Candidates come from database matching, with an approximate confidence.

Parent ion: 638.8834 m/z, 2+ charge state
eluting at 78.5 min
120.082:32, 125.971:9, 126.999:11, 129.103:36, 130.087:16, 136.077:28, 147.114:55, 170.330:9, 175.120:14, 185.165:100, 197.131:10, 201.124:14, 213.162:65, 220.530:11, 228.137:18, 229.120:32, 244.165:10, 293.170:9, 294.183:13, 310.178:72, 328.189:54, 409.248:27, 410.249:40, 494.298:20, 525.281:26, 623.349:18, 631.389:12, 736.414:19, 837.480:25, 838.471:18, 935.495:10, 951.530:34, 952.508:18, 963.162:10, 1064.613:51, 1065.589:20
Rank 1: IVINTLESIFK [0.99]
Modifications: none
Calculated monoisotopic mass: 1275.7438 Da
Precursor mass error: +6.6 ppm
Share of listed intensity explained: 53%
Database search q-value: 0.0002
Protein's organism: Saccharomyces cerevisiae
Fragment matches: 185.165 a2+ | 213.162 b2+ | 147.114 y1+ | 1064.613 y9+ | 129.103 y1-H2O+ | 951.530 y8+ | 120.082 imm. F | 837.480 y7+ | 494.298 y4+ | 736.414 y6+ | 623.349 y5+ | 228.137 int. IN | 130.087 y1-NH3+ | 201.124 int. SI | 294.183 y2+

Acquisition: Material from Saccharomyces cerevisiae was analysed. The protease here was trypsin. Ion dissociation was performed by HCD.